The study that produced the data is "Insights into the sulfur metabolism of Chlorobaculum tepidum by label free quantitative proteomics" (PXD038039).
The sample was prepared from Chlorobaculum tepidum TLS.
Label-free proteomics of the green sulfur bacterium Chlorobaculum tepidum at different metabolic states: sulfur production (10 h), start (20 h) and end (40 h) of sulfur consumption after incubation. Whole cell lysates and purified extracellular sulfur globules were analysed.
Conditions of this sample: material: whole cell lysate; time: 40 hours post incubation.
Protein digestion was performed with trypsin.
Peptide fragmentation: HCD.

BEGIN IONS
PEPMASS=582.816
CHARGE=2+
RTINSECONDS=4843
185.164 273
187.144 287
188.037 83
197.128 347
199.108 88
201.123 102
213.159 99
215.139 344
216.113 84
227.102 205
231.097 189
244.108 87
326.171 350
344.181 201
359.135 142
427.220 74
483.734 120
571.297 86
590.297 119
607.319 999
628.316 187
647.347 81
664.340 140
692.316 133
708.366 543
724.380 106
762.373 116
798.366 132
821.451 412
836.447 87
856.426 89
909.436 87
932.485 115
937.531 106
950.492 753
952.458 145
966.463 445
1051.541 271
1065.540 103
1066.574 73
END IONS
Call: ITELTPTAYR (secure, 99%)
Monoisotopic mass: 1163.6186 Da; Bonds covered: 5 of 9; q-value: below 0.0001
Peak assignments: a2 (187.144) | b2-18 (197.128) | internal-TP (199.108) | b2 (215.139) | internal-TE (231.097) | b3-18 (326.171) | b3 (344.181) | y5-17 (590.297) | y5 (607.319) | y6 (708.366) | y7 (821.451) | y8-18 (932.485) | y8 (950.492) | y9 (1051.541)